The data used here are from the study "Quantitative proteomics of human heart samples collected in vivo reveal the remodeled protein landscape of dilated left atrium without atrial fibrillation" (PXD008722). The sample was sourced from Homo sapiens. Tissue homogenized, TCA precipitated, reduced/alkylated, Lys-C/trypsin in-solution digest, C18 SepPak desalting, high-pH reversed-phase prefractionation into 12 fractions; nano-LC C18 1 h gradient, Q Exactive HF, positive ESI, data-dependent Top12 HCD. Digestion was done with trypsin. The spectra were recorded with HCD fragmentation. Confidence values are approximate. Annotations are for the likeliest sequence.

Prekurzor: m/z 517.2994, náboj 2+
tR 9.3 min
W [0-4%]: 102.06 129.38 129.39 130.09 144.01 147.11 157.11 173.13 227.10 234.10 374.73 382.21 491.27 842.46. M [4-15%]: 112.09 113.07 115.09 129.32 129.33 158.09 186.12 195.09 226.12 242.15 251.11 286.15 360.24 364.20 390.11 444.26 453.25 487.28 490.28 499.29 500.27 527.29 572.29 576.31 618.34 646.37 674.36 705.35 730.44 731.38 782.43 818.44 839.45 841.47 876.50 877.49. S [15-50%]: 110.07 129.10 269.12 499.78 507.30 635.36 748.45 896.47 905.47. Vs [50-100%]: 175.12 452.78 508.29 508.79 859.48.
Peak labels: a1 (102.06); immonium R-NH3 (112.09); y1-H2O (157.11); y1-NH3 (158.09); y1 (175.12); internal GK (186.12); internal IQ (242.15); b2-NH3 (269.12); b2 (286.15); y3 (360.24); y6 2+ (374.73); b3-NH3 (382.21); y7-NH3 2+ (444.26); y7 2+ (452.78); y4-NH3 (490.28); y4 (507.30); precursor-H2O 2+ (508.29); precursor-NH3 2+ (508.79); b4 (527.29); y5-NH3 (618.34); y5 (635.36); a5 (646.37); b5 (674.36); b6 (731.38); y6 (748.45); b7-H2O (841.47); b7-NH3 (842.46); b7 (859.48)
Top hit: ERIQFGKR
ID confidence: high
Not ruled out: nothing close
Modifications: none
Theoretical neutral mass: 1032.5829 Da
Mass error: +1.3 ppm
Explained intensity: 65%
Cleavages seen: 7 of 7
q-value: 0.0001
Source protein: Short/branched chain specific acyl-CoA dehydrogenase, mitochondrial (ACADSB, P45954)
Protein positions: 318-325
Precursor neutral mass: 1032.584 Da
Stretches of unproven order: none
Looks chimeric with: KSLESINSR [z=2] - y5 (576.31); y6 (705.35); y7 (818.44); y8 (905.47)